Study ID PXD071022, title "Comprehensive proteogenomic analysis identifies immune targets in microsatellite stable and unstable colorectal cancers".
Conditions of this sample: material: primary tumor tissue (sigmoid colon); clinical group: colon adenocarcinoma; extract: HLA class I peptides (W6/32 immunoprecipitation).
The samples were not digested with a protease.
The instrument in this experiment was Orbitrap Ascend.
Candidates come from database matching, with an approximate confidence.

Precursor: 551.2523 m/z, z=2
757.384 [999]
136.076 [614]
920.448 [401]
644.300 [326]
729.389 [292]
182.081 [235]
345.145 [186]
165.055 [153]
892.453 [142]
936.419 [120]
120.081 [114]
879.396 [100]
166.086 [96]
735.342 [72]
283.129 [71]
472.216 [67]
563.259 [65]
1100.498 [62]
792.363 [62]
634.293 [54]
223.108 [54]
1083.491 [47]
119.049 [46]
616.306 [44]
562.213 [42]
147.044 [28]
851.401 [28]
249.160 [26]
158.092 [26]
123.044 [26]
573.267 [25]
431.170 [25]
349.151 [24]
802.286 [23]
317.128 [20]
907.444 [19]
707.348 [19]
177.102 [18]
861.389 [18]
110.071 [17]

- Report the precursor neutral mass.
  1100.490 Da. Working: subtract the proton mass 1.00728 from the m/z, then multiply by 2.

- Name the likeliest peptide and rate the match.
  RGSFDATGSGF
Conf.: high

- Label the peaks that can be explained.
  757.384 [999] [?]
136.076 [614] [?]
920.448 [401] [?]
644.300 [326] [?]
729.389 [292] [?]
182.081 [235] [?]
345.145 [186] [?]
165.055 [153] [?]
892.453 [142] [?]
936.419 [120] [b(10)]
120.081 [114] [F immonium]
879.396 [100] [b(9)]
166.086 [96] [y(1)]
735.342 [72] [b(7)]
283.129 [71] [?]
472.216 [67] [?]
563.259 [65] [b(5)]
1100.498 [62] [?]
792.363 [62] [b(8)]
634.293 [54] [b(6)]
223.108 [54] [y(2)]
1083.491 [47] [?]
119.049 [46] [?]
616.306 [44] [?]
562.213 [42] [?]
147.044 [28] [?]
851.401 [28] [a(9)]
249.160 [26] [?]
158.092 [26] [?]
123.044 [26] [?]
573.267 [25] [?]
431.170 [25] [?]
349.151 [24] [y(4)-H2O]
802.286 [23] [?]
317.128 [20] [?]
907.444 [19] [?]
707.348 [19] [a(7)]
177.102 [18] [?]
861.389 [18] [b(9)-H2O]
110.071 [17] [?]

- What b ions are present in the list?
  b5, b6, b7, b8, b9 and b10.

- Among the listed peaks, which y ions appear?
  y1 and y2.